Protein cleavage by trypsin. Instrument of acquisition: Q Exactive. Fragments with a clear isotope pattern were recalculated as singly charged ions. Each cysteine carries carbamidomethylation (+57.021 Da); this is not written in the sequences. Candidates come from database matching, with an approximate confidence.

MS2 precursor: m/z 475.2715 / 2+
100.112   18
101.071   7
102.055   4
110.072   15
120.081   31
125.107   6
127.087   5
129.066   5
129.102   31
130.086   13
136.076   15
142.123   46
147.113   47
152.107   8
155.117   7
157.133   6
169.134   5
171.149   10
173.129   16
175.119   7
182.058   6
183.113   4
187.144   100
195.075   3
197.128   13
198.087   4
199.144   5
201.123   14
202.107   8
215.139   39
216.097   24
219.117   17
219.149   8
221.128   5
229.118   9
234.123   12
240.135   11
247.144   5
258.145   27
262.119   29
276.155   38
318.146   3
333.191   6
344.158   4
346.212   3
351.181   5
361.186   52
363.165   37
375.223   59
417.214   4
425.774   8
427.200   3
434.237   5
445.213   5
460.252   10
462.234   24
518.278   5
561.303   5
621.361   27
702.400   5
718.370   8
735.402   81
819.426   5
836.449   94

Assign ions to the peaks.
187.144 = a2 | 836.449 = y7 | 735.402 = y6 | 375.223 = y3 | 361.186 = int. NFV | 147.113 = y1 | 215.139 = b2 | 276.155 = y2 | 363.165 = int. TNF | 120.081 = immonium F | 129.102 = y1-H2O | 262.119 = int. NF | 621.361 = y5 | 258.145 = y2-H2O | 462.234 = int. TNFV | 216.097 = int. TN | 201.123 = int. VE-CO | 130.086 = y1-NH3 | 197.128 = b2-H2O | 234.123 = int. NF-CO | 171.149 = int. VV-CO | 460.252 = int. NFVV | 229.118 = int. VE | 219.149 = int. FV-CO | 718.370 = y6-NH3 | 199.144 = int. VV | 819.426 = y7-NH3 | 247.144 = int. FV | 102.055 = immonium E | 198.087 = int. TN-H2O | 346.212 = int. FVV

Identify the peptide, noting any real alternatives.
ITNFVVEK
Confidence: very high, 99%
Competing matches: none in contention

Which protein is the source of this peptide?
Titin isoform X1 (ttn.2, A0AC58GHF7), residues 16038 to 16045.

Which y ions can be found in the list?
y1, y2, y3, y5, y6 and y7.

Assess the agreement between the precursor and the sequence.
The theoretical m/z is 475.2713, which gives an error of +0.4 ppm.

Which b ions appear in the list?
b2.